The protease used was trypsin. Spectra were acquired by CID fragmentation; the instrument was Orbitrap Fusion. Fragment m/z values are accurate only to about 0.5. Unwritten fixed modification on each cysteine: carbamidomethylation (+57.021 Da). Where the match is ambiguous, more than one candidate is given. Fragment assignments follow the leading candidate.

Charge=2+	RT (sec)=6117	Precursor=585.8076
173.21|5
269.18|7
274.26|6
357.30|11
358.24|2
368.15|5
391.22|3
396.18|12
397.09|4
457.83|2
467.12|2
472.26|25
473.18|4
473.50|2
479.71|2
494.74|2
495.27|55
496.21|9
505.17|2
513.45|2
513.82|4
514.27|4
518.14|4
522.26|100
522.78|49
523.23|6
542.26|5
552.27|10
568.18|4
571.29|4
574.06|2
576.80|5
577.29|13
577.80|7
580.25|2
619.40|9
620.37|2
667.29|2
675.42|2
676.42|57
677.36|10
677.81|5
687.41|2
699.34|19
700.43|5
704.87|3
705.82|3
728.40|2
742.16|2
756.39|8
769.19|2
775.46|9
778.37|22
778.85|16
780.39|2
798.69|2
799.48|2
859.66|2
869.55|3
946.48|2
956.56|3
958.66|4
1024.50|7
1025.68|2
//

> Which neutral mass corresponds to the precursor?
Neutral mass: 1169.601 Da; formula: (m/z − 1.00728) × 2.

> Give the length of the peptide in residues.
A total of 11 residues.

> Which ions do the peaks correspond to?
357.30 y3 +PLK
472.26 y4 +D
619.40 y5 +F
676.42 y6 +G
775.46 y7 +V
522.26 y10^2+ +PGN
396.18 b4
495.27 b5 +V
552.27 b6 +G
699.34 b7 +F
1024.50 b10 +DPL
368.15 a4
576.80 precursor-H2O^2+
358.24 y3 13C
397.09 b4 13C
473.18 y4 13C
496.21 b5 13C
620.37 y5 13C
677.36 y6 13C
700.43 b7 13C

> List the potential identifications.
(fo)-VPGNVGFDPLK (0.90)

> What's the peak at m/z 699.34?
m/z 699.34 is labelled b7, which refers to the first 7 residues (VPGNVGF), charge 1+.

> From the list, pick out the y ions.
y3, y4, y5, y6, y7 and y10.